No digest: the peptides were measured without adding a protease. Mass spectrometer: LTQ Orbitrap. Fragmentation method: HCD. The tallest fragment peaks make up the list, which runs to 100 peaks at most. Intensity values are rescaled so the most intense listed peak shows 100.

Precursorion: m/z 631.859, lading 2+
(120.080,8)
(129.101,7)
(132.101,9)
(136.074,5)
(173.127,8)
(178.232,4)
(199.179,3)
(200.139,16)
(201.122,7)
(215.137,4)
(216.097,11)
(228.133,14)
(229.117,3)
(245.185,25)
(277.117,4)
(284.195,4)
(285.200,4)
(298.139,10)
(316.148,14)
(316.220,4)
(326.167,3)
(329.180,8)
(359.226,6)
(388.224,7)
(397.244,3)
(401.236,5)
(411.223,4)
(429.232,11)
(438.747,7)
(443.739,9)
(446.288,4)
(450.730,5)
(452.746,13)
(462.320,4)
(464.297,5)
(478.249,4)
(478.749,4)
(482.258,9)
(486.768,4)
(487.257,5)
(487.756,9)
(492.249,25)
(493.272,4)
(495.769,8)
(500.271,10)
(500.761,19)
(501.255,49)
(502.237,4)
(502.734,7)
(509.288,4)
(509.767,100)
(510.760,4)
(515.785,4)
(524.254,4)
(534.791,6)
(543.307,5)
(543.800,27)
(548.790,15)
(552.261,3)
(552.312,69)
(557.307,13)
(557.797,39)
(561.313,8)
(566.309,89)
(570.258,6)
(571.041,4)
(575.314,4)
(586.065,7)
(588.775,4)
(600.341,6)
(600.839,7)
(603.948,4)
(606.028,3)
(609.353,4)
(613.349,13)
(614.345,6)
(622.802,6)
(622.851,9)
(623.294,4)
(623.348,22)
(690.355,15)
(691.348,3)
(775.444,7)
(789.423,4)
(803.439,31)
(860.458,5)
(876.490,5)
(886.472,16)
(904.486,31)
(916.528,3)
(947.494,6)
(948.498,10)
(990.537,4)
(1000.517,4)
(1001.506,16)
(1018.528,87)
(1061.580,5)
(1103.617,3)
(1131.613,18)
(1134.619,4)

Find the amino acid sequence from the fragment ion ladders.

Taking the precursor at m/z 631.859 with its charge of 2+, we get a neutral mass of 1261.703 Da.

y series from the C-terminal end, starting value H2O + H+ (19.018):
y1 132.101: +113.083 = L/I
y2 245.185: +113.084 = L/I
y3 359.226: +114.041 = N
y 1134.619: +775.393 = residues not identified by this step
What remains between the final y ion and the whole peptide (MH+)? 128.09 = K

b series, reading in from the N-terminus, initial value a proton (1.007):
b2 285.200: +284.193 = a gap, perhaps K + R
b4 561.313: +276.113 = a gap, perhaps E + F
b5 690.355: +129.042 = E
b6 803.439: +113.084 = L/I
b7 904.486: +101.047 = T
b8 1018.528: +114.042 = N
b9 1131.613: +113.085 = L/I
Last b -> MH+ - H2O (whole peptide): 113.09 = L/I

Given the precursor mass, the b ion at 285.200 and the y ion at 1134.619 break bonds that are 156.10 apart: R

So far the sequence reads KR<gap 276.113>ELTNLL, with masses in place of the unread parts. Each L may be isoleucine.

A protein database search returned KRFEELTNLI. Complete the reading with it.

The gap of 276.113 is FE, calculated 276.111.
Whole peptide: calculated 1261.703 Da, measured 1261.703.

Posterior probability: 99%
Assigned peaks: imm. F at 120.080 | y1 at 132.101 | int(NL-CO) at 200.139 | int(LT) at 215.137 | int(TN) at 216.097 | int(NL) at 228.133 | y2 at 245.185 | int(FE) at 277.117 | b2 at 285.200 | int(LTN) at 329.180 | y3 at 359.226 | b7-H2O(2+) at 443.739 | b7(2+) at 452.746 | b8-H2O(2+) at 500.761 | b8-NH3(2+) at 501.255 | b8(2+) at 509.767 | b4-H2O at 543.307 | b9-H2O(2+) at 557.307 | b9-NH3(2+) at 557.797 | b4 at 561.313 | b9(2+) at 566.309 | p-H2O(2+) at 622.851 | p-NH3(2+) at 623.348 | b5 at 690.355 | a6 at 775.444 | b6 at 803.439 | a7 at 876.490 | b7-H2O at 886.472 | b7 at 904.486 | a8 at 990.537 | b8-H2O at 1000.517 | b8-NH3 at 1001.506 | b8 at 1018.528 | a9 at 1103.617 | b9 at 1131.613 | y9 at 1134.619